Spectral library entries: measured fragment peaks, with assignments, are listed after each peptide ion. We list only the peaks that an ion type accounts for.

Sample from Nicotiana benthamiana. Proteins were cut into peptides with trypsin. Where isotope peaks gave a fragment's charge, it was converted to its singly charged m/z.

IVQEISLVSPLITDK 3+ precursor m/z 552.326
773.440 = 100 <y(7)>
686.409 = 85 <y(6)>
652.366 = 35 <b(6)-H2O>
185.165 = 27 <a(2)>
129.102 = 25 <y(1)-H2O>
872.509 = 22 <y(8)>
147.113 = 21 <y(1)>
540.305 = 21 <int PLITD>
476.271 = 19 <y(4)>
213.160 = 17 <b(2)>
363.186 = 14 <y(3)>
589.354 = 13 <y(5)>
470.261 = 13 <b(4)>
298.176 = 12 <int SPL>
101.071 = 11 <Q immonium>
670.376 = 10 <b(6)>
130.086 = 10 <y(1)-NH3>
102.055 = 9 <E immonium>
341.218 = 8 <b(3)>
765.452 = 7 <b(7)-H2O>
1072.625 = 7 <y(10)>
Est. probability: 99%